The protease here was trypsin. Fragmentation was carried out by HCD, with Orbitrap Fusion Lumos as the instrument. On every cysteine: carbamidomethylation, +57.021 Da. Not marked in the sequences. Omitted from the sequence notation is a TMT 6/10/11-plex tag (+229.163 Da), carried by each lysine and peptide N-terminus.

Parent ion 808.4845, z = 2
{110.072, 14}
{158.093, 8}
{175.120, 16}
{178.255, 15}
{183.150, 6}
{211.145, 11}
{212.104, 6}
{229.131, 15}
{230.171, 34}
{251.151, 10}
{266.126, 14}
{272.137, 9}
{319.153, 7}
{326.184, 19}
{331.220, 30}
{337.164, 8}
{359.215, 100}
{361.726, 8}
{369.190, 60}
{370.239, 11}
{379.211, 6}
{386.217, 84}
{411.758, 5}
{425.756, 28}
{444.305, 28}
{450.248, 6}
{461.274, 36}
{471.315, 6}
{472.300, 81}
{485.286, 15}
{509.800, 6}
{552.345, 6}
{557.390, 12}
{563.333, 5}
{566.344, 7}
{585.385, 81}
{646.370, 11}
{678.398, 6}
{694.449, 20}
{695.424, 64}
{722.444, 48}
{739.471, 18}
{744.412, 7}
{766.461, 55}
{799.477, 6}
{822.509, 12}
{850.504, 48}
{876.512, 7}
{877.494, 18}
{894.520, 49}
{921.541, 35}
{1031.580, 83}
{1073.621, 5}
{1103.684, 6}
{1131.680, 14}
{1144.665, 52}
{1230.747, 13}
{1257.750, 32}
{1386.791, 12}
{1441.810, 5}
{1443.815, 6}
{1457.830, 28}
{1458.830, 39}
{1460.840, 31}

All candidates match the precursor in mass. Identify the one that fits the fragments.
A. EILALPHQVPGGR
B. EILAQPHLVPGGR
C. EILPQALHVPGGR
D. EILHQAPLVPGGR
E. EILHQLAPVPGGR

Chosen: D (EILHQAPLVPGGR). b and y ions matched in the spectrum: 13 for A, 14 for B, 13 for C, 20 for D and 17 for E.

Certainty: 0.99
Peak assignments: 110.072 = H immonium, 158.093 = y1-NH3, 175.120 = y1, 183.150 = int(PL-CO), 211.145 = int(PL), 212.104 = int(PGG), 230.171 = intact tag, 251.151 = int(LH), 266.126 = int(HQ), 272.137 = y3-NH3, 331.220 = a1, 337.164 = int(HQA), 359.215 = b1, 369.190 = y4-NH3, 379.211 = int(LHQ), 386.217 = y4, 444.305 = a2, 450.248 = int(LHQA), 461.274 = b6++, 472.300 = b2, 485.286 = y5, 509.800 = b7++, 557.390 = a3, 566.344 = b8++, 585.385 = b3, 678.398 = y7-NH3, 694.449 = a4, 695.424 = y7, 722.444 = b4, 766.461 = y8, 799.477 = prec-H2O++, 822.509 = a5, 850.504 = b5, 877.494 = y9-NH3, 894.520 = y9, 921.541 = b6, 1031.580 = y10, 1103.684 = a8, 1131.680 = b8, 1144.665 = y11, 1230.747 = b9, 1257.750 = y12